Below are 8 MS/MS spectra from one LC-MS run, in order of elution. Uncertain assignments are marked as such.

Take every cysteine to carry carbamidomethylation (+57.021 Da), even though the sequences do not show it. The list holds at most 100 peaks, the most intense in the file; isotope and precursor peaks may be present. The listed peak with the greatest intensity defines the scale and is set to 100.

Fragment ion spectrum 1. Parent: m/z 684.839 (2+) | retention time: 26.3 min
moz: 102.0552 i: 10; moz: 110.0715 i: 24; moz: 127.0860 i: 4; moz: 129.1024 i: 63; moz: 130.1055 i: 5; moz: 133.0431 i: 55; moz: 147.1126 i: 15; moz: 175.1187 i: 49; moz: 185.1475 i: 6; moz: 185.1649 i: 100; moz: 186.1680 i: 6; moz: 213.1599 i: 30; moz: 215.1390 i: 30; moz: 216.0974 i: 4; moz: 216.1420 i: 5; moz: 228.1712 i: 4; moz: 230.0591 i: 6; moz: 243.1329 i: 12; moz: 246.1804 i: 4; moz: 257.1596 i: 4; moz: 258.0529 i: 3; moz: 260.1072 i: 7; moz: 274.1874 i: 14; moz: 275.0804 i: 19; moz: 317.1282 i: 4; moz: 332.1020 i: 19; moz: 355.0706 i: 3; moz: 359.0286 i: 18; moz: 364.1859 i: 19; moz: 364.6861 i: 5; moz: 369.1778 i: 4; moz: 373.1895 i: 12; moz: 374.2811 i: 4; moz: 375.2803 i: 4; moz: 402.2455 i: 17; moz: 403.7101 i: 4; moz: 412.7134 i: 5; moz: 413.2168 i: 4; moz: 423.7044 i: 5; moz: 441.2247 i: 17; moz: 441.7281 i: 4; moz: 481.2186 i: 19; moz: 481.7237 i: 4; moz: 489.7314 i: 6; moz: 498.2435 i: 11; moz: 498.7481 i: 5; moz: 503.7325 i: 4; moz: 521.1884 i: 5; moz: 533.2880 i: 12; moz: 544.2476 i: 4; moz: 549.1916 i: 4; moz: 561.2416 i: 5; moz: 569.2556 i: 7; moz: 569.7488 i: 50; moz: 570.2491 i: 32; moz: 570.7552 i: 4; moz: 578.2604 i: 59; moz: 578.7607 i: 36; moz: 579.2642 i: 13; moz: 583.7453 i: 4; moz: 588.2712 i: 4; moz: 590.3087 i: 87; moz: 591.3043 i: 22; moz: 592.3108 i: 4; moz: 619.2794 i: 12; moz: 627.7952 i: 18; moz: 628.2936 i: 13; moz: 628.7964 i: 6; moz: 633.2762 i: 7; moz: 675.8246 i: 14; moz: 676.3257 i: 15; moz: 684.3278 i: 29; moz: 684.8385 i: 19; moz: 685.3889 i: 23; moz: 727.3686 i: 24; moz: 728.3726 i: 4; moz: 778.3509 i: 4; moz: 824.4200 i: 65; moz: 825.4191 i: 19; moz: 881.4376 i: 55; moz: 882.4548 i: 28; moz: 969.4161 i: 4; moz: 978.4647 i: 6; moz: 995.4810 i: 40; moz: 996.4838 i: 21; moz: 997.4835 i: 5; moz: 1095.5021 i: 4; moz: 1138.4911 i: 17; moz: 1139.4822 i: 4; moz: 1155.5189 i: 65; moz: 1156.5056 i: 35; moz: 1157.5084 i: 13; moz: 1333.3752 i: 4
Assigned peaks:
m/z 175.1187: y1 +R
m/z 274.1874: y2 +V
m/z 402.2455: y3 +Q
m/z 533.2880: y4 +M
m/z 590.3087: y5 +G
m/z 727.3686: y6 +H
m/z 364.1859: y6^2
m/z 824.4200: y7 +P
m/z 412.7134: y7^2
m/z 881.4376: y8 +G
m/z 441.2247: y8^2
m/z 995.4810: y9 +N
m/z 498.2435: y9^2
m/z 1155.5189: y10 +C
m/z 578.2604: y10^2
m/z 627.7952: y11^2 +V
m/z 213.1599: b2 +LV
m/z 373.1895: b3 +C
m/z 257.1596: y2-NH3
m/z 978.4647: y9-NH3
m/z 489.7314: y9-NH3^2
m/z 1138.4911: y10-NH3
m/z 569.7488: y10-NH3^2
m/z 619.2794: y11-NH3^2
m/z 588.2712: b11-H2O^2
m/z 185.1649: a2
m/z 675.8246: parent-NH3^2
m/z 260.1072: internal VC
m/z 275.0804: internal CN
m/z 317.1282: internal GMQ
m/z 332.1020: internal CNG
m/z 110.0715: Imm-H
m/z 133.0431: Imm-C(cam)
m/z 186.1680: a2 isotope
m/z 364.6861: y6^2 isotope
m/z 413.2168: y7^2 isotope
m/z 441.7281: y8^2 isotope
m/z 498.7481: y9^2 isotope
m/z 570.2491: y10-NH3^2 isotope
m/z 570.7552: y10-NH3^2 2nd isotope
m/z 578.7607: y10^2 isotope
m/z 579.2642: y10^2 2nd isotope
m/z 628.2936: y11^2 isotope
m/z 628.7964: y11^2 2nd isotope
m/z 676.3257: parent-NH3^2 isotope
m/z 728.3726: y6 isotope
m/z 825.4191: y7 isotope
m/z 996.4838: y9 isotope
m/z 997.4835: y9 2nd isotope
Candidates, best first:
1. LVCNGPHGMQVR isolated at M+1 (confidence 0.99)
Bonds covered: 11 of 11

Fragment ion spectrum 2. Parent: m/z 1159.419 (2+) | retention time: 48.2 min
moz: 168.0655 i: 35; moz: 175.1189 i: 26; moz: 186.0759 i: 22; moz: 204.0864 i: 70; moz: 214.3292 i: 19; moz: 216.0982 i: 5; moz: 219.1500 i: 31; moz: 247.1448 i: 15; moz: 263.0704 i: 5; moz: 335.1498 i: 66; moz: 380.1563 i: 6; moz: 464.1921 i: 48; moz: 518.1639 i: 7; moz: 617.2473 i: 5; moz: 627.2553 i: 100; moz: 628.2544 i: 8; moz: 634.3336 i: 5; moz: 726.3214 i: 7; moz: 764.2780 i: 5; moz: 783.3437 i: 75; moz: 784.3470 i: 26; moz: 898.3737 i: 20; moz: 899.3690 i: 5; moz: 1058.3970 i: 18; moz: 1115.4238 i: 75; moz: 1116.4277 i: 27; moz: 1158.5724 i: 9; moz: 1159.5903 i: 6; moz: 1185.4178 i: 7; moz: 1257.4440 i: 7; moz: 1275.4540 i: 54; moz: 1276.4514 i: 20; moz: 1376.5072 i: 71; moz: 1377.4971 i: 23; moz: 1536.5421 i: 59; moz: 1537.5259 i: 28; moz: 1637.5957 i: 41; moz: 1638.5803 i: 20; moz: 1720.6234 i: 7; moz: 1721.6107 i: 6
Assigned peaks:
m/z 175.1189: y1 +R
m/z 335.1498: y2 +C
m/z 464.1921: y3 +E
m/z 627.2553: y4 +Y
m/z 726.3214: y5 +V
m/z 783.3437: y6 +G
m/z 898.3737: y7 +D
m/z 1058.3970: y8 +C
m/z 1115.4238: y9 +G
m/z 1275.4540: y10 +C
m/z 1376.5072: y11 +T
m/z 1536.5421: y12 +C
m/z 1637.5957: y13 +T
m/z 247.1448: b2 +VF
m/z 1257.4440: y10-H2O
m/z 1720.6234: y14-CH4SO
m/z 219.1500: a2
m/z 263.0704: internal N(deam)M(ox)
m/z 628.2544: y4 isotope
m/z 784.3470: y6 isotope
m/z 899.3690: y7 isotope
m/z 1116.4277: y9 isotope
m/z 1276.4514: y10 isotope
Candidates, best first:
1. VFGDN(deam)M(ox)TCTCGCDGVYECR (confidence 0.85)
2. VFGDNM(ox)TCTCGCDGVYECR isolated at M+1 (confidence 0.05)
Deamidation and a 13C precursor both add about 1 Da.
Bonds covered: 14 of 18

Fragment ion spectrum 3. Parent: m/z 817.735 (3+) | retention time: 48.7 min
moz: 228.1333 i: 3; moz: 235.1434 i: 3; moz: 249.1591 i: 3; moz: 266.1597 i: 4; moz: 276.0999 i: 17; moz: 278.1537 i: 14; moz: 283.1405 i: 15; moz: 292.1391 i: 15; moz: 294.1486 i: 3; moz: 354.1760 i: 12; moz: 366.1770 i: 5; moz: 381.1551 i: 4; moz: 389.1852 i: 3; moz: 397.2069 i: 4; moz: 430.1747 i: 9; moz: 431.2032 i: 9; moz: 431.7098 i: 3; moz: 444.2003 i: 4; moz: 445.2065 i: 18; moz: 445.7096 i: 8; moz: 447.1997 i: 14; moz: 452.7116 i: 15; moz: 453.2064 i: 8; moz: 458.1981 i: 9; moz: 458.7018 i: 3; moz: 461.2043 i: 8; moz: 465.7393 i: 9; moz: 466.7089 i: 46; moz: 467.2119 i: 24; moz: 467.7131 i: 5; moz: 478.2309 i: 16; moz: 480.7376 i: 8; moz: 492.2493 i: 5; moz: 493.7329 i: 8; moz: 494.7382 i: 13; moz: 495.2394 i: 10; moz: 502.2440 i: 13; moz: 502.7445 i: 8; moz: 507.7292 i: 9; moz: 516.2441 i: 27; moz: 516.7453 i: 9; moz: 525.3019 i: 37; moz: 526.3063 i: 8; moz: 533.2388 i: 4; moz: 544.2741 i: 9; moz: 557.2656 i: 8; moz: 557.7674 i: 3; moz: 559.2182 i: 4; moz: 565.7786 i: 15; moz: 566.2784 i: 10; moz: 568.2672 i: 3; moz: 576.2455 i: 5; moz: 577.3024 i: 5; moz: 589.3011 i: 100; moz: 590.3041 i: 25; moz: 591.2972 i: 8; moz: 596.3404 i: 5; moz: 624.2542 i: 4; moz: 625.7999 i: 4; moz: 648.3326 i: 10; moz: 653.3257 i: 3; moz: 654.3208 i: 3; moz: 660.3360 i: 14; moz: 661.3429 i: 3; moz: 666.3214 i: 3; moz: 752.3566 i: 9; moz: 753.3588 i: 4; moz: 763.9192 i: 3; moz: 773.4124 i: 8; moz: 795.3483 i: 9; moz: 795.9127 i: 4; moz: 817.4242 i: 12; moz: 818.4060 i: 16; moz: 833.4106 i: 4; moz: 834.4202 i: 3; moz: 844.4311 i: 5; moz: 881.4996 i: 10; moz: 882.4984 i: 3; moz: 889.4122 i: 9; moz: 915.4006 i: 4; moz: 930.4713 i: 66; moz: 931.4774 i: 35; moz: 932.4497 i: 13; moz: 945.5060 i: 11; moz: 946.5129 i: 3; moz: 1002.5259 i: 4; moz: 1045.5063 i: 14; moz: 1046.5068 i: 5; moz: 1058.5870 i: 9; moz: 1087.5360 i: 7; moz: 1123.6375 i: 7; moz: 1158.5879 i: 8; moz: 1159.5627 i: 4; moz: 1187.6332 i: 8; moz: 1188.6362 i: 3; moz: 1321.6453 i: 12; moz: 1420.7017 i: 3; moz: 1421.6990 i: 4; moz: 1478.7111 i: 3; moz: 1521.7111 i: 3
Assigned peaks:
m/z 278.1537: y2 +MK
m/z 478.2309: y4 +AE
m/z 577.3024: y5 +V
m/z 648.3326: y6 +A
m/z 833.4106: y8 +GQ
m/z 930.4713: y9 +P
m/z 465.7393: y9^2
m/z 1045.5063: y10 +D
m/z 1158.5879: y11 +I
m/z 1321.6453: y12 +Y
m/z 1420.7017: y13 +V
m/z 666.3214: b5
m/z 795.3483: b6 +E
m/z 466.7089: b7^2 +H
m/z 516.2441: b8^2 +V
m/z 565.7786: b9^2 +V
m/z 1521.7111: b12 +YID
m/z 1087.5360: b19^2
m/z 389.1852: y3-H2O
m/z 461.2043: y4-NH3
m/z 292.1391: b2-NH3
m/z 915.4006: b7-NH3
m/z 458.1981: b7-NH3^2
m/z 507.7292: b8-NH3^2
m/z 557.2656: b9-NH3^2
m/z 752.3566: b12-H2O^2
m/z 283.1405: internal PGQ
m/z 354.1760: internal PGQA
m/z 366.1770: internal EHV
m/z 430.1747: internal HYE
m/z 458.7018: b7-NH3^2 isotope
m/z 467.2119: b7^2 isotope
m/z 467.7131: b7^2 2nd isotope
m/z 516.7453: b8^2 isotope
m/z 557.7674: b9-NH3^2 isotope
m/z 566.2784: b9^2 isotope
m/z 834.4202: y8 isotope
m/z 931.4774: y9 isotope
m/z 1046.5068: y10 isotope
m/z 1421.6990: y13 isotope
Candidates, best first:
1. K(carb)HGHYEHVVYIDPGQAVAEMK (confidence 0.80)
2. (carb)-KHGHYEHVVYIDPGQAVAEMK (confidence 0.05)
The peaks do not settle the modification site.

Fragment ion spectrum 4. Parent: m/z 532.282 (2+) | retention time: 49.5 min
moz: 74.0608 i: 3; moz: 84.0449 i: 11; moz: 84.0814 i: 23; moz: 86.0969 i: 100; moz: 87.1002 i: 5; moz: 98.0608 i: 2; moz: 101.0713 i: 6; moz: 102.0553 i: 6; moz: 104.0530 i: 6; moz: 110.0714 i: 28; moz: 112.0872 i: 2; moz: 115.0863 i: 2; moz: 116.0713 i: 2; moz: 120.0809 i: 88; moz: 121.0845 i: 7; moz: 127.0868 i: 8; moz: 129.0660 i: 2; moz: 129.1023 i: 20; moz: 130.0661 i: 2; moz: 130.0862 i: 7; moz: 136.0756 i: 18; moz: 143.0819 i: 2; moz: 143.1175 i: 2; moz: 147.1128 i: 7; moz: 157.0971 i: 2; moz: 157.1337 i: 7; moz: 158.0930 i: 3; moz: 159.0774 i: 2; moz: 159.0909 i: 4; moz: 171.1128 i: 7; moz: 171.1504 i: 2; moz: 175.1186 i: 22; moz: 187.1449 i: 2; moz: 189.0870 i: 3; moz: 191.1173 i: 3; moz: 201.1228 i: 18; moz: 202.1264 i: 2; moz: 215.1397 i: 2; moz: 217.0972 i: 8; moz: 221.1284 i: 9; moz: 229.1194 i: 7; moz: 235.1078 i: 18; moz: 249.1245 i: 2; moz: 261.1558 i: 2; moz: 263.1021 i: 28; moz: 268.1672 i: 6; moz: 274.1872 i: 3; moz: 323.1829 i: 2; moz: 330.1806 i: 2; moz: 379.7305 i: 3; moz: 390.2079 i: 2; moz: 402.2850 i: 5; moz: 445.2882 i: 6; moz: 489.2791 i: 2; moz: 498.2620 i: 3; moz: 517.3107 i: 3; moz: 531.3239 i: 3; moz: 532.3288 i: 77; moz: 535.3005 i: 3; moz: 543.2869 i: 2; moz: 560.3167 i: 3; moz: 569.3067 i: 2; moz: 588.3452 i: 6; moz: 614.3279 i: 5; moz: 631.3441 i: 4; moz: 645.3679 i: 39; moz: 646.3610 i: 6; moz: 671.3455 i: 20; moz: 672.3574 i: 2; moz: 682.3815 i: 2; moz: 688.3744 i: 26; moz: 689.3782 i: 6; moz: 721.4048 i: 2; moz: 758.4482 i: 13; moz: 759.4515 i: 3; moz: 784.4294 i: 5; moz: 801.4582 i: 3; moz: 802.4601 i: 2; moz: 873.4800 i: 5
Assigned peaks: none made
Candidates, best first: no confident match

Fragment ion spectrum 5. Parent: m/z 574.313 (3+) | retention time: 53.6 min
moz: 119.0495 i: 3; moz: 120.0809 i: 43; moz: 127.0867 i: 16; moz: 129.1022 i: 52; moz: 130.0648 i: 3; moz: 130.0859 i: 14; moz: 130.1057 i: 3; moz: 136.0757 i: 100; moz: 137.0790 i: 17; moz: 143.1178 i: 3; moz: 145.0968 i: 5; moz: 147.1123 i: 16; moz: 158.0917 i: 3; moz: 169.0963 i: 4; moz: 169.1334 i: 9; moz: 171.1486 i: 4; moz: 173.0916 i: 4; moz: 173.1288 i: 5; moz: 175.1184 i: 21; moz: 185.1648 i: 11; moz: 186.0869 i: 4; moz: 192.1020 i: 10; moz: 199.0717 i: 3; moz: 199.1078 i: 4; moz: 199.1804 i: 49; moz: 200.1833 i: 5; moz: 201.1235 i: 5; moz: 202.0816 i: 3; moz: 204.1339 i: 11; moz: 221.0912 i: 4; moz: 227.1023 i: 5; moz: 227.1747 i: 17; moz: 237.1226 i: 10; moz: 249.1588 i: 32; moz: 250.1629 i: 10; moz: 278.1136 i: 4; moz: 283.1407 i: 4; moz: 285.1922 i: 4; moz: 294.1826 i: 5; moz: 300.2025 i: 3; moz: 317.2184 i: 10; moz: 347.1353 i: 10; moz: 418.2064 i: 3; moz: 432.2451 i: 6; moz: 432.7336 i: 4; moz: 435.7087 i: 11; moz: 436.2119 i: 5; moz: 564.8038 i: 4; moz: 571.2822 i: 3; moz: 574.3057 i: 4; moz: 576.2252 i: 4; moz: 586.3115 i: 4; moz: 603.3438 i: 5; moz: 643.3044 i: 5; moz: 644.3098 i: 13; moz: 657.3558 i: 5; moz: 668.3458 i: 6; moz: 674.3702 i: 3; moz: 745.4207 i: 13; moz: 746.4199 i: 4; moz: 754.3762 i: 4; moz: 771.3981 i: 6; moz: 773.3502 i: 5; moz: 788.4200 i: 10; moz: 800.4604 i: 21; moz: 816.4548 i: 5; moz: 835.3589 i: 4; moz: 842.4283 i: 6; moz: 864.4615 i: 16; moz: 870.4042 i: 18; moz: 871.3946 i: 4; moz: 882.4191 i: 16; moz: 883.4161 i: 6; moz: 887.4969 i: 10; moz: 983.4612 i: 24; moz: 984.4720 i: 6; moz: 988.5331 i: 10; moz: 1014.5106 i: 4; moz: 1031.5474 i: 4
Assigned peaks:
m/z 147.1123: y1 +K
m/z 204.1339: y2 +G
m/z 317.2184: y3 +L
m/z 432.2451: y4 +D
m/z 603.3438: y5 +K(carb)
m/z 788.4200: y7 +NA
m/z 1031.5474: y10 +TAA
m/z 227.1747: b2 +II
m/z 129.1022: y1-H2O
m/z 130.0859: y1-NH3
m/z 586.3115: y5-NH3
m/z 657.3558: y6-NH3
m/z 771.3981: y7-NH3
m/z 842.4283: y8-NH3
m/z 1014.5106: y10-NH3
m/z 199.1804: a2
m/z 202.0816: internal GGS
m/z 278.1136: internal YGG
m/z 136.0757: Imm-Y
m/z 130.1057: y1-H2O isotope
m/z 137.0790: Imm-Y isotope
m/z 200.1833: a2 isotope
Candidates, best first:
1. IIYGGSVTAANAK(carb)DLGK (confidence 0.90)
Bonds covered: 8 of 16

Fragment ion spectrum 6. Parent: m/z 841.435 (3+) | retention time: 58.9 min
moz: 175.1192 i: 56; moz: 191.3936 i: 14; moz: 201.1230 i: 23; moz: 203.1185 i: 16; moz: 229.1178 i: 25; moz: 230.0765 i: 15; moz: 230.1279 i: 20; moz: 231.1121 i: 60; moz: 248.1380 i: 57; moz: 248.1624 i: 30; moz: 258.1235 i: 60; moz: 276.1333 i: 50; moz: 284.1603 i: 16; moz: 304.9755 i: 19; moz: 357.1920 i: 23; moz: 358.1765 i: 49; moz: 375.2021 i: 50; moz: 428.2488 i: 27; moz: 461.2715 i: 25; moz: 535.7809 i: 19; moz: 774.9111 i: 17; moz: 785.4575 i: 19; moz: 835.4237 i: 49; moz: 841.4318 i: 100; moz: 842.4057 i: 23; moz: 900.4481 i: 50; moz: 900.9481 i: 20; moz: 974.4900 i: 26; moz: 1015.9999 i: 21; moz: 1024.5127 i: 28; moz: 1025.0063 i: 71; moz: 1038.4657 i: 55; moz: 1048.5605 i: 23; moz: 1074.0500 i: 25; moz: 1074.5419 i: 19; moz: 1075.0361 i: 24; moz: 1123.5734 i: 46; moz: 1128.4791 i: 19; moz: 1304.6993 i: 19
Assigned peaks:
m/z 248.1624: y2 +TK
m/z 461.2715: y5 +GGV
m/z 774.9111: y15^2
m/z 900.4481: y17^2 +NH
m/z 1024.5127: y19^2 +TF
m/z 1074.0500: y20^2 +V
m/z 1123.5734: y21^2 +V
m/z 276.1333: b2 +QF
m/z 375.2021: b3 +V
m/z 1015.9999: y19-NH3^2
m/z 258.1235: b2-H2O
m/z 357.1920: b3-H2O
m/z 358.1765: b3-NH3
m/z 248.1380: a2
m/z 835.4237: parent-NH3^3
m/z 201.1230: internal VT
m/z 900.9481: y17^2 isotope
m/z 1025.0063: y19^2 isotope
Candidates, best first:
1. QFVVTFNHEDRPGFVSTVGGVTK isolated at M+1 (confidence 0.90)
Bonds covered: 7 of 22

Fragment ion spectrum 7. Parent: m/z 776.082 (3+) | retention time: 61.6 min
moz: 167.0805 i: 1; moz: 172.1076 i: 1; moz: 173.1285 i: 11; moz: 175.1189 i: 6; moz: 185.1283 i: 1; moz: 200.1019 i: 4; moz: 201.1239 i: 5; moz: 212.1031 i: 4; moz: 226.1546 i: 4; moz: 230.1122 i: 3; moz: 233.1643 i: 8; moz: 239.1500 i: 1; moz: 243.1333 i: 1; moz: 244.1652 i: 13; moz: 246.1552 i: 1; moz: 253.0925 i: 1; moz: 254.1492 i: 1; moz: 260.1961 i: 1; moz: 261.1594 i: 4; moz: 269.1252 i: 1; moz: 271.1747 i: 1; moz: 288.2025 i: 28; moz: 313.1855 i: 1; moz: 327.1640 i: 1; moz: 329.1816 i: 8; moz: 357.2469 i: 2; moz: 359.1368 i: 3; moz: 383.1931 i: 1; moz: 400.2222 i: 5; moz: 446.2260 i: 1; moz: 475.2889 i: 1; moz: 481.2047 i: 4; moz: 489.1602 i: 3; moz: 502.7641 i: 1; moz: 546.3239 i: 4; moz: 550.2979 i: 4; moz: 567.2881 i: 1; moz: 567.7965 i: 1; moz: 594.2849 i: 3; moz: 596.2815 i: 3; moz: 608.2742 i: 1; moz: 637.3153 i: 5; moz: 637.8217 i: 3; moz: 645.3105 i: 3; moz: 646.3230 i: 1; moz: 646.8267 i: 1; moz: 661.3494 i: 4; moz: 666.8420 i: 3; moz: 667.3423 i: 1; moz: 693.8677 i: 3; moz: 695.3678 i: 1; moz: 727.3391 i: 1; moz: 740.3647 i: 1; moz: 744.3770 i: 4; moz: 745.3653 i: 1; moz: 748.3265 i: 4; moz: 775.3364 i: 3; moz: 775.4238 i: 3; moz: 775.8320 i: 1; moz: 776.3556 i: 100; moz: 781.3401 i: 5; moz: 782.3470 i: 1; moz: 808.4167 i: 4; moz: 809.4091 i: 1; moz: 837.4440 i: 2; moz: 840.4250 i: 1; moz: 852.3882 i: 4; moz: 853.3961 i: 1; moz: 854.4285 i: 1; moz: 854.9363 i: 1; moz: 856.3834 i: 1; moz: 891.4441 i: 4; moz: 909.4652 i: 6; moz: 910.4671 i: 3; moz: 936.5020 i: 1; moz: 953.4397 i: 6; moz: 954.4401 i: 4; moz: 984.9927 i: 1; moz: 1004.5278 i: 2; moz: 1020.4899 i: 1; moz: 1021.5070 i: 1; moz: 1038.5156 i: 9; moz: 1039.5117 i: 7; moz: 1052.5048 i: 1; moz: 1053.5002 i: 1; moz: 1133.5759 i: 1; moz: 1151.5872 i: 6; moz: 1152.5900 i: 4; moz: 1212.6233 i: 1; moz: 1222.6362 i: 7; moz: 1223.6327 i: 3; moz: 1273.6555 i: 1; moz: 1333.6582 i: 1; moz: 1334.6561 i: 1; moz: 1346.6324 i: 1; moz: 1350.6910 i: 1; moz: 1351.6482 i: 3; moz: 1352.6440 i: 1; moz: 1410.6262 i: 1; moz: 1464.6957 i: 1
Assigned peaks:
m/z 244.1652: y2 +PK
m/z 357.2469: y3 +I
m/z 837.4440: y7
m/z 936.5020: y8 +V
m/z 1212.6233: y10 +EF
m/z 854.4285: y15^2
m/z 261.1594: b2 +IF
m/z 695.3678: b12^2
m/z 984.9927: b17^2
m/z 226.1546: y2-H2O
m/z 740.3647: y13-NH3^2
m/z 909.4652: y16-H2O^2
m/z 233.1643: a2
m/z 854.9363: y15^2 isotope
Candidates, best first:
1. IFTQKPNGNIEFVHDLDIPK isolated at M+1 (confidence 0.85)
Bonds covered: 7 of 19

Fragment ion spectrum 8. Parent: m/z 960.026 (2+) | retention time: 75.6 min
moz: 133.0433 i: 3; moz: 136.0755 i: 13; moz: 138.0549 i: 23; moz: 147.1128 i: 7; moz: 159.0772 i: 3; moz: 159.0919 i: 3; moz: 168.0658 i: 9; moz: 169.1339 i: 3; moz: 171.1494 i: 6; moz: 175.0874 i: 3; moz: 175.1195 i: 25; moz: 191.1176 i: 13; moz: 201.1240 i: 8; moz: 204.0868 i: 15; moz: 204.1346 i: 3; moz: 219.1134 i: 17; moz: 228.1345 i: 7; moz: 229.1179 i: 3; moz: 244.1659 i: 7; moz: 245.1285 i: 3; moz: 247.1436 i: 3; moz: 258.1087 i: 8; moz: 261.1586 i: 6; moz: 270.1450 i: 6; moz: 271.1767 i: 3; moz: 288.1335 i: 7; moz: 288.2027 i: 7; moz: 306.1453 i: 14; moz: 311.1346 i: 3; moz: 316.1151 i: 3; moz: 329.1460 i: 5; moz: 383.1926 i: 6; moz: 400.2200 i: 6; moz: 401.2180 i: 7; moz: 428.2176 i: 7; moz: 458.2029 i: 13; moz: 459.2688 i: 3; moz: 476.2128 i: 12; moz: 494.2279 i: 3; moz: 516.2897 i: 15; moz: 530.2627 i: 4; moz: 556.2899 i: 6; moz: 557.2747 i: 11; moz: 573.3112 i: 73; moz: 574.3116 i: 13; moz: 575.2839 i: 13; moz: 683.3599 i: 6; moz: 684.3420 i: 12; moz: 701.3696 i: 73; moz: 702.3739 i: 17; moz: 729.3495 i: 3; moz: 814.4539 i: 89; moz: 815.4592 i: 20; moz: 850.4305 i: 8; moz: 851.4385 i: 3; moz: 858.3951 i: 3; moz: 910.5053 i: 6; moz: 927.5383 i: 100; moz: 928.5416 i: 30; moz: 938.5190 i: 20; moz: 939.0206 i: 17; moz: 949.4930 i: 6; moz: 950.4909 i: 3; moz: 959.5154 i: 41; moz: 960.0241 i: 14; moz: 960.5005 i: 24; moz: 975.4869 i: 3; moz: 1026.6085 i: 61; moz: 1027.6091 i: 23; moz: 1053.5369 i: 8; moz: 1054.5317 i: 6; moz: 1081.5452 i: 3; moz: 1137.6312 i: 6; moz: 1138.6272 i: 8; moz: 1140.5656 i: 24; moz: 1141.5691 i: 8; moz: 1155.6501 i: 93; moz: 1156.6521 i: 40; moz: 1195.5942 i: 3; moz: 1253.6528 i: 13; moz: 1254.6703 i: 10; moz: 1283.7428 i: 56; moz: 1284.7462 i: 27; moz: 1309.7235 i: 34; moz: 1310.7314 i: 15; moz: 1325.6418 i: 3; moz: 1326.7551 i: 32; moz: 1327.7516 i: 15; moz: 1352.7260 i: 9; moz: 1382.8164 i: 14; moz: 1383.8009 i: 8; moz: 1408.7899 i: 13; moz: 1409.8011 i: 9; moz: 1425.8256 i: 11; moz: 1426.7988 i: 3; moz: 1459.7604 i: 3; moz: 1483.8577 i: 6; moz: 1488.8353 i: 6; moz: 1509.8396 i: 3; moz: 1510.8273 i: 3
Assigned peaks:
m/z 175.1195: y1 +R
m/z 288.2027: y2 +I
m/z 459.2688: y4 +GN
m/z 516.2897: y5 +G
m/z 573.3112: y6 +G
m/z 701.3696: y7 +Q
m/z 814.4539: y8 +L
m/z 927.5383: y9 +L
m/z 1026.6085: y10 +V
m/z 1155.6501: y11 +E
m/z 1326.7551: y12 +K(carb)
m/z 1425.8256: y13 +V
m/z 219.1134: b2 +FA
m/z 306.1453: b3 +S
m/z 494.2279: b5 +ST
m/z 271.1767: y2-NH3
m/z 556.2899: y6-NH3
m/z 684.3420: y7-NH3
m/z 910.5053: y9-NH3
m/z 1137.6312: y11-H2O
m/z 1138.6272: y11-NH3
m/z 1309.7235: y12-NH3
m/z 1408.7899: y13-NH3
m/z 1509.8396: y14-NH3
m/z 288.1335: b3-H2O
m/z 476.2128: b5-H2O
m/z 575.2839: b6-H2O
m/z 975.4869: b9-NH3
m/z 191.1176: a2
m/z 960.0241: parent^2
m/z 159.0772: internal AS
m/z 201.1240: internal TV
m/z 228.1345: internal NI
m/z 229.1179: internal EV
m/z 400.2200: internal VK(carb)E
m/z 574.3116: y6 isotope
m/z 702.3739: y7 isotope
m/z 815.4592: y8 isotope
m/z 928.5416: y9 isotope
m/z 1027.6091: y10 isotope
m/z 1156.6521: y11 isotope
m/z 1310.7314: y12-NH3 isotope
m/z 1327.7516: y12 isotope
m/z 1409.8011: y13-NH3 isotope
Candidates, best first:
1. FASSTVK(carb)EVLLQGGGNIR (confidence 0.90)
Bonds covered: 14 of 17

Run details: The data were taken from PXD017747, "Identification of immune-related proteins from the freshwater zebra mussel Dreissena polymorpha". The sample comes from Dreissena polymorpha. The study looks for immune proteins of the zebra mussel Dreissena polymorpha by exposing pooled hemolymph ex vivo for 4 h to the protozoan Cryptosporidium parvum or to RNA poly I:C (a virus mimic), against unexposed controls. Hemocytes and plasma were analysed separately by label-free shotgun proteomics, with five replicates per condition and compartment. Enzyme: trypsin. Recorded on Q Exactive HF.